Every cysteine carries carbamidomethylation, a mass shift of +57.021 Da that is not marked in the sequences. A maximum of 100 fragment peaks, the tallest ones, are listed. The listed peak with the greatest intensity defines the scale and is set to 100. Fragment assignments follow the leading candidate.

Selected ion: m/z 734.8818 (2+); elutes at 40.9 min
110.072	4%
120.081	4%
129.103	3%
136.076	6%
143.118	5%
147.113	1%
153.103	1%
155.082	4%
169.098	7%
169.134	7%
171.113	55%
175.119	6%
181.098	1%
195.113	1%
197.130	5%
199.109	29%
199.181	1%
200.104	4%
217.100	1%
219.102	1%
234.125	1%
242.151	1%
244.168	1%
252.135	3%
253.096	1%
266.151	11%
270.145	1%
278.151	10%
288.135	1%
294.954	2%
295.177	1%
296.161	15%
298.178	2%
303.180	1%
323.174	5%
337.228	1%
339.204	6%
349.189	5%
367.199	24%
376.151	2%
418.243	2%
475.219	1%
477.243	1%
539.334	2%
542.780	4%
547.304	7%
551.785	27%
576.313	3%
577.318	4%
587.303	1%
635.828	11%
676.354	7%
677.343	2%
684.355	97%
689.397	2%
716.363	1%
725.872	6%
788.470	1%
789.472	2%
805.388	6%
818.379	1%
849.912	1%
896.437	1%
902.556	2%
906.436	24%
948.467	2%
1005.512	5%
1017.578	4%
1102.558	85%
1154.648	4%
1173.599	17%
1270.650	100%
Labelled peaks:
- 175.119: y1 +R
- 303.180: y2 +Q
- 547.304: y4 +ML
- 676.354: y5 +E
- 805.388: y6 +E
- 906.436: y7 +T
- 1005.512: y8 +V
- 1102.558: y9 +P
- 551.785: y9++
- 1173.599: y10 +A
- 587.303: y10++
- 1270.650: y11 +P
- 635.828: y11++
- 684.355: y12++ +P
- 199.109: b2 +TP
- 296.161: b3 +P
- 367.199: b4 +A
- 542.780: y9-H2O++
- 181.098: b2-H2O
- 278.151: b3-H2O
- 349.189: b4-H2O
- 171.113: a2
- 339.204: a4
- 725.872: p-H2O++
- 169.098: internal-PA
- 169.134: internal-PV-CO
- 195.113: internal-PP
- 197.130: internal-PV
- 242.151: internal-LQ
- 266.151: internal-PPA
- 298.178: internal-PVT
Peptide call: TPPAPVTEEMLQR - 99%
Modified residues: none
Elemental formula: C63H105N17O21S
Theoretical neutral mass: 1467.7392 Da
Mass error: +6.7 ppm
Explained intensity: 86%
Backbone bonds with an ion: 11 of 12
Protein: Stabilizer of axonemal microtubules 5 (SAXO5, Q8NA69)
Observed mass: 1467.749 Da

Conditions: Species of origin: Homo sapiens. The enzyme used for digestion was trypsin. The fragmentation method was HCD.